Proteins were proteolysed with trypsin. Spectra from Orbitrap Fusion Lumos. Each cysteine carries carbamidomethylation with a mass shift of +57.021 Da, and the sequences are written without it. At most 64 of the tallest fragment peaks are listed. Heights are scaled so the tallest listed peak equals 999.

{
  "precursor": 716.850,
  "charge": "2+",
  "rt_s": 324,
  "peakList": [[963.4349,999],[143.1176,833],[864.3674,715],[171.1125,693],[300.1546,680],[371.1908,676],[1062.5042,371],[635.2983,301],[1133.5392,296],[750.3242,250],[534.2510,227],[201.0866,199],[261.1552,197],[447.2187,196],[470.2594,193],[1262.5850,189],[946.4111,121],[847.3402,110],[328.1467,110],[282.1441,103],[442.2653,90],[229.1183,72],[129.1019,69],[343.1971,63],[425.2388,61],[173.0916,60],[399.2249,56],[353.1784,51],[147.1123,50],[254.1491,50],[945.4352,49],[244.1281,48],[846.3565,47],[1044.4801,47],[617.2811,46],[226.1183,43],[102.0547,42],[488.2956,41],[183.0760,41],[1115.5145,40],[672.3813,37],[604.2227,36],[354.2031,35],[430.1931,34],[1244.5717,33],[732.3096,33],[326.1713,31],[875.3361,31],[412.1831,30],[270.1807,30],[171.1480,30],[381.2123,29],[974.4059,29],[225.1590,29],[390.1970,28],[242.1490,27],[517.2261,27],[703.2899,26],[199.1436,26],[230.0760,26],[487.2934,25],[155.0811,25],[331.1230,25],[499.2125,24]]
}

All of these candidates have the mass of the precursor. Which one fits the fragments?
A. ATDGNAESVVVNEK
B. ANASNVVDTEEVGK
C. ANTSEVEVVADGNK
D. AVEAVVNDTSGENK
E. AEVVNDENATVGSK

D, i.e. AVEAVVNDTSGENK. The b and y ions that match come to 3 for A, 1 for B, 3 for C, 16 for D and 5 for E.

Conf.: 0.99
Annotation: 147.1123 is y1, 261.1552 is y2, 390.1970 is y3, 447.2187 is y4, 534.2510 is y5, 635.2983 is y6, 750.3242 is y7, 864.3674 is y8, 963.4349 is y9, 1062.5042 is y10, 1133.5392 is y11, 1262.5850 is y12, 171.1125 is b2, 300.1546 is b3, 371.1908 is b4, 470.2594 is b5, 129.1019 is y1-H2O, 244.1281 is y2-NH3, 430.1931 is y4-NH3, 517.2261 is y5-NH3, 617.2811 is y6-H2O, 732.3096 is y7-H2O, 846.3565 is y8-H2O, 847.3402 is y8-NH3, 946.4111 is y9-NH3, 1244.5717 is y12-H2O, 282.1441 is b3-H2O, 353.1784 is b4-H2O, 143.1176 is a2, 343.1971 is a4, 442.2653 is a5, 171.1480 is internal-VV-CO, 173.0916 is internal-EA-CO, 183.0760 is internal-EA-H2O, 199.1436 is internal-VV, 201.0866 is internal-EA, 229.1183 is internal-VE, 230.0760 is internal-ND, 270.1807 is internal-AVV, 331.1230 is internal-NDT, 399.2249 is internal-VEAV, 102.0547 is Imm-E